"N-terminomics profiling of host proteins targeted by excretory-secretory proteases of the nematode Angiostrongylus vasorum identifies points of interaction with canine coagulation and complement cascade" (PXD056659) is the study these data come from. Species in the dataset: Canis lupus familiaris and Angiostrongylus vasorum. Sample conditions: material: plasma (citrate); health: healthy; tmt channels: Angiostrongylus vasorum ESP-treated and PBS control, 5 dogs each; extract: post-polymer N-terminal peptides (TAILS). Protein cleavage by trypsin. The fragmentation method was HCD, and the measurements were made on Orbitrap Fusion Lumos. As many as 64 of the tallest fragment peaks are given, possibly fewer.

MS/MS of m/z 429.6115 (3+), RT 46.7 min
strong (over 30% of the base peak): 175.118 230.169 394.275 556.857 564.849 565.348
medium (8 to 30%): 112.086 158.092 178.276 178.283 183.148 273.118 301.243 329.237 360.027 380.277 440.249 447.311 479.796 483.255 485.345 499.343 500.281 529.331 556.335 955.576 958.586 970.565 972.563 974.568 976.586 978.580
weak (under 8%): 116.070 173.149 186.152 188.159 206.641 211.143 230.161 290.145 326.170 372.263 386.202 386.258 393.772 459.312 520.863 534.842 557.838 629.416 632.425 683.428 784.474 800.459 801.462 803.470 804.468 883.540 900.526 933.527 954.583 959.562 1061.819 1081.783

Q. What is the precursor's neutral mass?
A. The neutral mass is 1285.813 Da, from (m/z − 1.00728) × 3.

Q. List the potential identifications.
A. [+229.1629]-VTK[+229.1629]PLDR - fairly confident, 85%

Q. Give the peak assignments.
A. 175.118 [y1] | 290.145 [y2] | 500.281 [y4] | 958.586 [y6] | 479.796 [y6²⁺] | 329.237 [b1] | 394.275 [b3²⁺] | 499.343 [b5²⁺] | 556.857 [b6²⁺] | 158.092 [y1-NH3] | 273.118 [y2-NH3] | 386.202 [y3-NH3] | 483.255 [y4-NH3] | 301.243 [a1] | 326.170 [PLD internal] | 683.428 [K[+229.1629]PLD internal] | 112.086 [immonium R-NH3] | 230.169 [intact tag]

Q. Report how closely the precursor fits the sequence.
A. Computed m/z 429.6114, giving +0.2 ppm error.

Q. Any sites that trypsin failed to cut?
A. There are none.

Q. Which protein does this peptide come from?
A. Cadherin-2 (CDH2, A0A8C0SNQ2, Canis lupus), residues 221 to 227 (not unique: other genes encoding it, 1).